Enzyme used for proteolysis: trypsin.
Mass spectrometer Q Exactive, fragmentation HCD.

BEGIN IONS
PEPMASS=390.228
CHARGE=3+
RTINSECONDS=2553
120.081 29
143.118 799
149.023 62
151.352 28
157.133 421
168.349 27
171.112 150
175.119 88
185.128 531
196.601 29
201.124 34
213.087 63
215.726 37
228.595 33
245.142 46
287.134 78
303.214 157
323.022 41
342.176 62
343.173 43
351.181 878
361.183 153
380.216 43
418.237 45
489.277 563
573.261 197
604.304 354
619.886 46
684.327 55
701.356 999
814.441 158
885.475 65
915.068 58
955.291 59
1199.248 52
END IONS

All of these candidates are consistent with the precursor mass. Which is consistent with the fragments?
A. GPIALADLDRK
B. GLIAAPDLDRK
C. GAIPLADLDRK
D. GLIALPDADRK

D, namely GLIALPDADRK. The b and y ions that match come to 2 for A, 5 for B, 2 for C and 10 for D.

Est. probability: 99%
Peaks accounted for: 143.118 [a2] | 157.133 [int IA-CO] | 171.112 [b2] | 185.128 [int IA] | 213.087 [int PD] | 245.142 [y4++] | 303.214 [y2] | 342.176 [y6-H2O++] | 343.173 [int ADR] | 351.181 [y6++] | 418.237 [y3] | 489.277 [y4] | 604.304 [y5] | 684.327 [y6-NH3] | 701.356 [y6] | 814.441 [y7] | 885.475 [y8]